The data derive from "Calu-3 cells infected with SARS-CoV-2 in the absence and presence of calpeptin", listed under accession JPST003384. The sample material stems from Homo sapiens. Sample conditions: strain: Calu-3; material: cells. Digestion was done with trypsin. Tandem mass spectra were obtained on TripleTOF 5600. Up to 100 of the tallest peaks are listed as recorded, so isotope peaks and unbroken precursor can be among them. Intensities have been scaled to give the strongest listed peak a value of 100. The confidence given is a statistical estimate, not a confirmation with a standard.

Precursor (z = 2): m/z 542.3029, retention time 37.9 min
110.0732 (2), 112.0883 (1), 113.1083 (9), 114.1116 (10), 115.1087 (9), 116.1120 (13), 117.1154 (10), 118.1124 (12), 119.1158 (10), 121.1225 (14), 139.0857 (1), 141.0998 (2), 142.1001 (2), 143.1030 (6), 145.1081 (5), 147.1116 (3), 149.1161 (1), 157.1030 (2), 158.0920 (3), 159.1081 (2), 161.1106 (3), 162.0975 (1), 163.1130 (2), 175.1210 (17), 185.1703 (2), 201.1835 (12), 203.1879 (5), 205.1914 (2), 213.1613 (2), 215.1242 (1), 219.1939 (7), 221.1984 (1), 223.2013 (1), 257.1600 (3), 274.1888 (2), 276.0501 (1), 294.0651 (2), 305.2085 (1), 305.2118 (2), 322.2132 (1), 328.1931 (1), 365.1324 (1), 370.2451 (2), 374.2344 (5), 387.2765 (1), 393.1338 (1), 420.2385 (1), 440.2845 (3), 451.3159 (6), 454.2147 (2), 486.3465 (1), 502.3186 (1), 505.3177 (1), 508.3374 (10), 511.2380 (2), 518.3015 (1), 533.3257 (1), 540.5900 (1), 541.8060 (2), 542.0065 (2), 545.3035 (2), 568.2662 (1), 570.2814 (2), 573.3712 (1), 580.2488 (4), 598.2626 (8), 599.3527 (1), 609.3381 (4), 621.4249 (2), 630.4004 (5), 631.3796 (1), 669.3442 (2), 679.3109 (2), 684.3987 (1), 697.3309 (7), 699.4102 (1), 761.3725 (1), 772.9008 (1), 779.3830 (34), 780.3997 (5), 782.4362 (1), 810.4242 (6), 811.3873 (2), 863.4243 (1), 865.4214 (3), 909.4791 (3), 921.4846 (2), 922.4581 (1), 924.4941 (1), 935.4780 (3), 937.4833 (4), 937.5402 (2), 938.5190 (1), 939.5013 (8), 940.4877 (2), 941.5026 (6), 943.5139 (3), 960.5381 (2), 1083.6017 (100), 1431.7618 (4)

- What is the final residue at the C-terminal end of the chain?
  R = arginine.

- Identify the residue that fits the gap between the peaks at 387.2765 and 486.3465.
  The distance between the peaks is 99.0700, which fits the residue mass of valine (V), 99.0684.

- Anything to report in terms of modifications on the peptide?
  The answer is yes: an iTRAQ 8-plex tag on the N-terminus and methylthio (MMTS) blocking on C1.

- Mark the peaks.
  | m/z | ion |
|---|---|
| 175.1210 | y1 |
| 274.1888 | y2 |
| 387.2765 | y3 |
| 486.3465 | y4 |
| 573.3712 | y5 |
| 630.4004 | y6 |
| 454.2147 | b1 |
| 511.2380 | b2 |
| 598.2626 | b3 |
| 697.3309 | b4 |
| 810.4242 | b5 |
| 909.4791 | b6 |
| 158.0920 | y1-NH3 |
| 257.1600 | y2-NH3 |
| 370.2451 | y3-NH3 |
| 580.2488 | b3-H2O |
| 570.2814 | a3 |
| 669.3442 | a4 |
| 1083.6017 | parent |
| 112.0883 | Imm-R-NH3 |
| 113.1083 | reporter |
| 114.1116 | reporter |
| 115.1087 | reporter |
| 116.1120 | reporter |
| 117.1154 | reporter |
| 118.1124 | reporter |
| 119.1158 | reporter |
| 121.1225 | reporter |

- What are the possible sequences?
  [iTRAQ8plex]-C[Methylthio]GSVLVR, 99%

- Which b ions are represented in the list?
  b1, b2, b3, b4, b5 and b6.

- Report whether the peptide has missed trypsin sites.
  Missed cleavages: none.

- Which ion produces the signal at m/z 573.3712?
  The ion y5 accounts for m/z 573.3712: the last 5 residues (SVLVR), charge 1+.

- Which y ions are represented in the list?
  y1, y2, y3, y4, y5 and y6.